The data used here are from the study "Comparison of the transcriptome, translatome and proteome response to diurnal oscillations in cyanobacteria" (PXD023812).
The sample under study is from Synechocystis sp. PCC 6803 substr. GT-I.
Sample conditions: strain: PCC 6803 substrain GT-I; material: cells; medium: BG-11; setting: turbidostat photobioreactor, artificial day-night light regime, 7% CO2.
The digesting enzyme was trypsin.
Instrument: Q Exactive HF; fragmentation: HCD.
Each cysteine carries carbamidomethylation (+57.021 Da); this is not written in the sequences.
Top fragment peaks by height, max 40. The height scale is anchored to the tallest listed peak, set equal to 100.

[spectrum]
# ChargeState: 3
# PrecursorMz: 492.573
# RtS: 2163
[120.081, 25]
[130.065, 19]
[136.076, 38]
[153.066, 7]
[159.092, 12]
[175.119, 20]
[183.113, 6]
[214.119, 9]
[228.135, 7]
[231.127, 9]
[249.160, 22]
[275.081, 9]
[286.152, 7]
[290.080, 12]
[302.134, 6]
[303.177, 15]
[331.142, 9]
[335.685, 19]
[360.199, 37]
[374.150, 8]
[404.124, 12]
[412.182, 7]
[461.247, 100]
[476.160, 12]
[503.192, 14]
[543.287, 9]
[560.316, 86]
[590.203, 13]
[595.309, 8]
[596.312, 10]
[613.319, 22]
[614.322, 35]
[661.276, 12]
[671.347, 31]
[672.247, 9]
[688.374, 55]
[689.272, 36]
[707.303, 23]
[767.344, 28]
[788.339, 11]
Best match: VNCEWVQVTGQR
Posterior probability: 99%
Also possible: none
Intensity explained: 68%
Bond coverage: 10 of 11
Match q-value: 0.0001
Observed mass: 1474.697 Da
Order taken from the database: V1-N2
Matched peaks:
mz,ion
175.119,y1
303.177,y2
360.199,y3
461.247,y4
231.127,y4 2+
560.316,y5
688.374,y6
214.119,b2
374.150,b3
503.192,b4
689.272,b5
788.339,b6
286.152,y2-NH3
543.287,y5-NH3
671.347,y6-NH3
335.685,y6-H2O 2+
672.247,b5-NH3
661.276,a5
228.135,internal-VQ
275.081,internal-NC
290.080,internal-CE
404.124,internal-NCE
476.160,internal-CEW
590.203,internal-NCEW
159.092,imm(W)